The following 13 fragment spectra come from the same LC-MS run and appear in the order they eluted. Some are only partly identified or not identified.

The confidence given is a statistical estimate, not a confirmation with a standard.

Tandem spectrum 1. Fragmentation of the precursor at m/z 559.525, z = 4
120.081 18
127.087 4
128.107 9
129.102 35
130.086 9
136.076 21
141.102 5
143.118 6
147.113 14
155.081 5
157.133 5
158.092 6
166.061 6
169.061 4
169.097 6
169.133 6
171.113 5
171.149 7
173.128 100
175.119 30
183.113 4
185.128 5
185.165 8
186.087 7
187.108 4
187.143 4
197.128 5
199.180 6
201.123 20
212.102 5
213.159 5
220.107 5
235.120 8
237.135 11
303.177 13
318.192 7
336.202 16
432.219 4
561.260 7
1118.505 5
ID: SLVVHPGSTTHSQLNDEEQR picked at isotope +1 [very likely]
Explained peaks: 127.087 = internal-PG-CO, 155.081 = internal-PG, 158.092 = y1-NH3, 173.128 = a2, 175.119 = y1, 183.113 = b2-H2O, 185.165 = internal-LV-CO, 201.123 = b2, 213.159 = internal-LV, 235.120 = internal-HP, 237.135 = internal-VH, 303.177 = y2, 336.202 = internal-VVH, 432.219 = y3, 561.260 = y4, 1118.505 = y9

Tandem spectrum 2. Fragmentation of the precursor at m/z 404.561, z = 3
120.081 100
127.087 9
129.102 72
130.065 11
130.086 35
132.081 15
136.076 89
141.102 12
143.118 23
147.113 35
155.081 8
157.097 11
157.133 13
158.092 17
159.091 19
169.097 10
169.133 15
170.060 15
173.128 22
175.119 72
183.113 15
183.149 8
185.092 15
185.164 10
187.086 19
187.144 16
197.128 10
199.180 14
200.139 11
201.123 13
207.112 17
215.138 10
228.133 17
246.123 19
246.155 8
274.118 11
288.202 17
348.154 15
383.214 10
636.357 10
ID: INLAYGPVHAR picked at isotope +1 [near certain]
Explained peaks: 136.076 = immonium Y, 158.092 = y1-NH3, 175.119 = y1, 200.139 = a2, 228.133 = b2, 246.155 = y2, 383.214 = y3, 636.357 = y6

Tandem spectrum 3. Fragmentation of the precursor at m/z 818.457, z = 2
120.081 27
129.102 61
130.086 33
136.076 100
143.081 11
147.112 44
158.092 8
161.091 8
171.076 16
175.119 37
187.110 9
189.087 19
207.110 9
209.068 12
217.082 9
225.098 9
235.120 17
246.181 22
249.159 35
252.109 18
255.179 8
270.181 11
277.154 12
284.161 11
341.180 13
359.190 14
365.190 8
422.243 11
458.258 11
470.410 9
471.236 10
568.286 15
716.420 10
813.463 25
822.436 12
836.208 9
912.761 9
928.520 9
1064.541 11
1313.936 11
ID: STLGVLHNPHSFVVK picked at isotope +1 [near certain]
Explained peaks: 120.081 = immonium F, 129.102 = y1-H2O, 130.086 = y1-NH3, 147.112 = y1, 161.091 = a2, 171.076 = b2-H2O, 189.087 = b2, 246.181 = y2, 270.181 = internal-LGV, 284.161 = b3-H2O, 341.180 = b4-H2O, 359.190 = b4, 365.190 = internal-LHN, 458.258 = b5, 471.236 = internal-HSFV, 568.286 = internal-PHSFV, 716.420 = y6, 813.463 = y7, 822.436 = b8

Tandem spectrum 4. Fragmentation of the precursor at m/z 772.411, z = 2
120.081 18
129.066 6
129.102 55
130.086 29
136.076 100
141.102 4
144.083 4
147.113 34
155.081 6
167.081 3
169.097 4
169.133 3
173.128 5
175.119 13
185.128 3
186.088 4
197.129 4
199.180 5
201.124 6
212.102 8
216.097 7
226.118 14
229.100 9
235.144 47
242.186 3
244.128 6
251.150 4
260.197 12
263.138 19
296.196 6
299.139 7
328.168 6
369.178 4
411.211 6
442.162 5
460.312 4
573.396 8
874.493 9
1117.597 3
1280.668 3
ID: VYYDKDADLSLIK picked at isotope +1 [near certain]
Explained peaks: 129.102 = y1-H2O, 130.086 = y1-NH3, 136.076 = immonium Y, 147.113 = y1, 173.128 = internal-LS-CO, 201.124 = internal-LS, 235.144 = a2, 242.186 = y2-H2O, 244.128 = internal-DK, 260.197 = y2, 263.138 = b2, 442.162 = internal-YYD, 460.312 = y4, 573.396 = y5, 874.493 = y8, 1117.597 = y10, 1280.668 = y11

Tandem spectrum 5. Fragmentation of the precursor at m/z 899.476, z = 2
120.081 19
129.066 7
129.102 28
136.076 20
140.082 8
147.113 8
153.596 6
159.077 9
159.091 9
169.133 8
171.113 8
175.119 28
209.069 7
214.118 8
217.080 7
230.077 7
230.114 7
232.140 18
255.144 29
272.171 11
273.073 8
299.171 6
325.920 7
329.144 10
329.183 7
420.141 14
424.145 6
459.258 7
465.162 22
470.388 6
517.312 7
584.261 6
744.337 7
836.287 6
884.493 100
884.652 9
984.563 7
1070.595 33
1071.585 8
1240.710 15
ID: VNN[Deamidated]TGAGISVPVGNATIGR [likely]
Explained peaks: 129.066 = internal-GA, 159.077 = internal-TG, 171.113 = internal-GI, 175.119 = y1, 214.118 = b2, 217.080 = internal-N[Deamidated]T, 230.077 = internal-NN[Deamidated], 230.114 = internal-TGA, 232.140 = y2, 299.171 = internal-GAGI, 329.144 = b3, 329.183 = internal-AGIS, 517.312 = y5, 884.493 = y9, 1070.595 = y11, 1240.710 = y13

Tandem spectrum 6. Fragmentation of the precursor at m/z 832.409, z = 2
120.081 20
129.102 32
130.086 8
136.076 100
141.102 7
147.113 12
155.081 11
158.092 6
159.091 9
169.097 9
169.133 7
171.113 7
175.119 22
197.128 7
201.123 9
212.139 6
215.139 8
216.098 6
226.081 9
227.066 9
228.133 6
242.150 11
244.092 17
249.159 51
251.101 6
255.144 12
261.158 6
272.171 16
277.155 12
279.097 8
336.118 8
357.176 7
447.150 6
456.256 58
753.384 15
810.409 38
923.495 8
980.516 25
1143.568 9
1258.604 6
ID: YLQDYGLGPAEPSPR picked at isotope +1 [near certain]
Explained peaks: 136.076 = immonium Y, 141.102 = internal-PA-CO, 155.081 = internal-GP, 158.092 = y1-NH3, 169.097 = internal-PA, 171.113 = internal-GL, 175.119 = y1, 216.098 = internal-QD-CO, 228.133 = internal-GLG, 242.150 = internal-LQ, 244.092 = internal-QD, 249.159 = a2, 251.101 = internal-DY-CO, 255.144 = y2-NH3, 272.171 = y2, 277.155 = b2, 279.097 = internal-DY, 336.118 = internal-DYG, 357.176 = internal-LQD, 456.256 = y4, 753.384 = y7, 810.409 = y8, 923.495 = y9, 980.516 = y10, 1143.568 = y11, 1258.604 = y12

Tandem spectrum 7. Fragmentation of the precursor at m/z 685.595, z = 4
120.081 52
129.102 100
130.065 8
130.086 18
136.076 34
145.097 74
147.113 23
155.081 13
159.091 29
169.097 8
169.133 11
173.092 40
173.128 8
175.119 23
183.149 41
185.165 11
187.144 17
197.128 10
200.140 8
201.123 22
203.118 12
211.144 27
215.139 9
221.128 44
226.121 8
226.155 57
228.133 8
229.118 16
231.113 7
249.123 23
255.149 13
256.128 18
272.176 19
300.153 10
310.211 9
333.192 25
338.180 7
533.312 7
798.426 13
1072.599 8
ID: TATFMPKPIVGDNGSGMHVHQSIWK picked at isotope +1 [toss-up] or TATFMPKPIVGDN[Deamidated]GSGMHVHQSIWK [long shot]
Explained peaks, assuming the first: 120.081 = immonium F, 129.102 = y1-H2O, 130.086 = y1-NH3, 145.097 = a2, 147.113 = y1, 155.081 = b2-H2O, 159.091 = immonium W, 173.092 = b2, 256.128 = b3-H2O, 310.211 = internal-PIV, 333.192 = y2, 533.312 = y4, 798.426 = y6

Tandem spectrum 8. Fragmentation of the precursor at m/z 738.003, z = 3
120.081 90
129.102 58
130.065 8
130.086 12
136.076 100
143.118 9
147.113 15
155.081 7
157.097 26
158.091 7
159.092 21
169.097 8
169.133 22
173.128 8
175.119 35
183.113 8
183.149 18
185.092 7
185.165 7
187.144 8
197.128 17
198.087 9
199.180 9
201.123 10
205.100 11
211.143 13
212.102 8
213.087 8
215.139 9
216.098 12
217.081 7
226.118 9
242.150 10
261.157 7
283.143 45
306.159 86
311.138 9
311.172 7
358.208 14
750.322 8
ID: unknown

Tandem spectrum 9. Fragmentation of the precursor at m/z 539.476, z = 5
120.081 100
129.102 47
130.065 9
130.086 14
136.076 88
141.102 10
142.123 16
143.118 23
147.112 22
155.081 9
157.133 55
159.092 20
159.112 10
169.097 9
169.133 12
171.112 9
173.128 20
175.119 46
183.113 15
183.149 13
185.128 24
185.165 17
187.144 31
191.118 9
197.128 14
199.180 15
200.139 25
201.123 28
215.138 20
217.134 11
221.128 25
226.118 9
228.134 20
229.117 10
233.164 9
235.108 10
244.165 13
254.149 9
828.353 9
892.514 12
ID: unassigned

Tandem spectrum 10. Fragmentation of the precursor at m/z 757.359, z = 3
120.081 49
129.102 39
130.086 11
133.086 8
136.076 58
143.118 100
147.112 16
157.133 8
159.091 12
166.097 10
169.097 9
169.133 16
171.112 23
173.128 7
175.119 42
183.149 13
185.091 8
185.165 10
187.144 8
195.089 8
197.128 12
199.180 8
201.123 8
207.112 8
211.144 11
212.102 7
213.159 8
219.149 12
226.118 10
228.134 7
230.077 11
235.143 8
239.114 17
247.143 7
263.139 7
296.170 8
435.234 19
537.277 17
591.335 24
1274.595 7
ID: GINDGDYVFVDGNPVDRPYR picked at isotope +2 [toss-up] or GIN[Deamidated]DGDYVFVDGNPVDRPYR picked at isotope +1 [long shot]
Explained peaks, assuming the first: 120.081 = immonium F, 136.076 = immonium Y, 143.118 = a2, 169.133 = internal-PV-CO, 171.112 = b2, 175.119 = y1, 197.128 = internal-PV, 212.102 = internal-NP, 219.149 = internal-VF-CO, 228.134 = internal-IN, 230.077 = internal-ND, 235.143 = internal-YV-CO, 247.143 = internal-VF, 263.139 = internal-YV, 296.170 = y4²⁺, 435.234 = y3, 537.277 = y9²⁺, 591.335 = y4

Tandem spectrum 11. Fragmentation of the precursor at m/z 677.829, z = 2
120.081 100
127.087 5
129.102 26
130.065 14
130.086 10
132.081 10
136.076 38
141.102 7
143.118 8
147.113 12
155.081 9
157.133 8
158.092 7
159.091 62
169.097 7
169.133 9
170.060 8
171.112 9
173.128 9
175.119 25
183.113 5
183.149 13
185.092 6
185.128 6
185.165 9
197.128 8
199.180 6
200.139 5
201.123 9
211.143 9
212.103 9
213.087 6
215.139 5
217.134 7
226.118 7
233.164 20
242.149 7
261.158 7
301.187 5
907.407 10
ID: FLWPGFGENMR picked at isotope +1 [long shot]
Explained peaks: 120.081 = immonium F, 127.087 = internal-PG-CO, 155.081 = internal-PG, 158.092 = y1-NH3, 159.091 = immonium W, 175.119 = y1, 233.164 = a2, 261.158 = b2, 907.407 = y8

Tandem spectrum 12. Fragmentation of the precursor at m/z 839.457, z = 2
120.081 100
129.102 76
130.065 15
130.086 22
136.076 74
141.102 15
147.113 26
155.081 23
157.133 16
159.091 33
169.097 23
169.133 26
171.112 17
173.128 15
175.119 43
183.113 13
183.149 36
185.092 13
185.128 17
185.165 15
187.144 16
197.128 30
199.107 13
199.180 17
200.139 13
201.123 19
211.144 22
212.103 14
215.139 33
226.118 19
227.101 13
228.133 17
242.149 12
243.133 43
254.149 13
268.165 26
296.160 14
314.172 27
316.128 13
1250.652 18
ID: ELALPPSGFVSGIYAR picked at isotope +1 [long shot]
Explained peaks: 120.081 = immonium F, 136.076 = immonium Y, 175.119 = y1, 215.139 = a2, 243.133 = b2, 296.160 = b3-H2O, 314.172 = b3, 1250.652 = y12

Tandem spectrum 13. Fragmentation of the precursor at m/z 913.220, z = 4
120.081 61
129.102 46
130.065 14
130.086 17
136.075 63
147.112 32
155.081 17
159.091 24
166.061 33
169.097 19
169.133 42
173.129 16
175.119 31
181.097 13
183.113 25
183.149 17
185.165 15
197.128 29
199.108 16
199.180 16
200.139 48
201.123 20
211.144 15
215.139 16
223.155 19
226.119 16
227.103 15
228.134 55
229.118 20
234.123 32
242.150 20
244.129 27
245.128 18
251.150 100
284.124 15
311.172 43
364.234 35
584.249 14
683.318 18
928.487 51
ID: IHLSSMDYNHGFSLQPVNINIQVIPGYEHVVK picked at isotope +1 [long shot] or IHLSSMDYN[Deamidated]HGFSLQPVNINIQVIPGYEHVVK [long shot] or IHLSSMDYNHGFSLQPVN[Deamidated]INIQVIPGYEHVVK [long shot] or IHLSSMDYNHGFSLQPVNIN[Deamidated]IQVIPGYEHVVK [long shot]
Explained peaks, assuming the first: 120.081 = immonium F, 129.102 = y1-H2O, 130.086 = y1-NH3, 136.075 = immonium Y, 147.112 = y1, 173.129 = y3²⁺, 223.155 = a2, 251.150 = b2, 311.172 = internal-PVN, 364.234 = b3, 584.249 = internal-PGYEH, 928.487 = y8

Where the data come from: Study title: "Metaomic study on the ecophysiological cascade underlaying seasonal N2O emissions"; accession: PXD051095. Conditions of this sample: organism: wastewater treatment plant microbial community; extract: total protein, tryptic peptides. Digestion protease: trypsin. Acquisition details: instrument Q Exactive Plus, fragmentation HCD.